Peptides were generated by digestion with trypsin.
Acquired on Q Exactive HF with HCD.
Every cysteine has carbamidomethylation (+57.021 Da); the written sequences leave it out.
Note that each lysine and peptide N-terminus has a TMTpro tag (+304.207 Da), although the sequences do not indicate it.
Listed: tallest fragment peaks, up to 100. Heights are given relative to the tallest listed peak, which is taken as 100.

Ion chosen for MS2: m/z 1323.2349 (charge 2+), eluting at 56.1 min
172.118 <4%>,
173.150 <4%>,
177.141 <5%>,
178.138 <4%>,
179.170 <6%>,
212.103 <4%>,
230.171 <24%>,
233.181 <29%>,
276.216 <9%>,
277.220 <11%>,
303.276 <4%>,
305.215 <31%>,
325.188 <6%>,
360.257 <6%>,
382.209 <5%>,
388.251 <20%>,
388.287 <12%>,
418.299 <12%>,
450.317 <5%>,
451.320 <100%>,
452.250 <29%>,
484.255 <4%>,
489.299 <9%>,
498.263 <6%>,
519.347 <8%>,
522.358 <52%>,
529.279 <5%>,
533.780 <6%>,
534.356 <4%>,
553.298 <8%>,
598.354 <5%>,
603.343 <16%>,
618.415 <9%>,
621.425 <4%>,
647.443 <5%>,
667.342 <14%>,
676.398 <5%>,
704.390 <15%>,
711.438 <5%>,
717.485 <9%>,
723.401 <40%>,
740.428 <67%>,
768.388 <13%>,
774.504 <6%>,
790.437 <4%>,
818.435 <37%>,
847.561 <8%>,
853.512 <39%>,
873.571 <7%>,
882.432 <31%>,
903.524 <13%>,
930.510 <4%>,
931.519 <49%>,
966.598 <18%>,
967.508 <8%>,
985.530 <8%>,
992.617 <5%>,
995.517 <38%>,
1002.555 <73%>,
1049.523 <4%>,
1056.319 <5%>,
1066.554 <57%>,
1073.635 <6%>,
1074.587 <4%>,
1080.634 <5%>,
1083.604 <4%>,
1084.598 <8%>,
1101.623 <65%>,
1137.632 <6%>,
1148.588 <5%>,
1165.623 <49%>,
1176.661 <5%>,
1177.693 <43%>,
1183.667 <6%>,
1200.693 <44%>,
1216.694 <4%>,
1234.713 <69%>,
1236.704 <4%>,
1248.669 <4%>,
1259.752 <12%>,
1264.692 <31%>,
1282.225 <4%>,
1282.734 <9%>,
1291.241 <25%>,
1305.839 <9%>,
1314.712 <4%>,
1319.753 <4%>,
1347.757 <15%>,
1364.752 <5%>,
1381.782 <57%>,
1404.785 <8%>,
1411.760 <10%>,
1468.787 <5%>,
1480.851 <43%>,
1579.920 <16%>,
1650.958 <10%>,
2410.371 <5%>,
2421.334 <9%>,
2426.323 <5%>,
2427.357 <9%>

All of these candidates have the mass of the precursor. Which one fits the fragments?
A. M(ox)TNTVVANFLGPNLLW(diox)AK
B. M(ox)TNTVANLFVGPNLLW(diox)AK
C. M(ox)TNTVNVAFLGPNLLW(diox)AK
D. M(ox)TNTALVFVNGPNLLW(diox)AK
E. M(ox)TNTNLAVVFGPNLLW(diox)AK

Candidate E.

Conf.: highly likely, 90%
Fragment ions: 451.320 is y(1), 522.358 is y(2), 740.428 is y(3), 853.512 is y(4), 966.598 is y(5), 1080.634 is y(6), 1177.693 is y(7), 1234.713 is y(8), 1381.782 is y(9), 1480.851 is y(10), 1579.920 is y(11), 1650.958 is y(12), 452.250 is b(1), 553.298 is b(2), 667.342 is b(3), 768.388 is b(4), 882.432 is b(5), 995.517 is b(6), 1066.554 is b(7), 1165.623 is b(8), 1264.692 is b(9), 1411.760 is b(10), 1468.787 is b(11), 723.401 is y(3)-17, 1364.752 is y(9)-17, 489.299 is b(2)-64, 603.343 is b(3)-64, 704.390 is b(4)-64, 818.435 is b(5)-64, 931.519 is b(6)-64, 1002.555 is b(7)-64, 1049.523 is b(7)-17, 1101.623 is b(8)-64, 1148.588 is b(8)-17, 1200.693 is b(9)-64, 1347.757 is b(10)-64, 1404.785 is b(11)-64, 1137.632 is a(8), 1236.704 is a(9), 1291.241 is prec-64^2, 1314.712 is prec-17^2, 212.103 is PN internal, 325.188 is PNL internal, 382.209 is GPNL internal, 305.215 is tag ion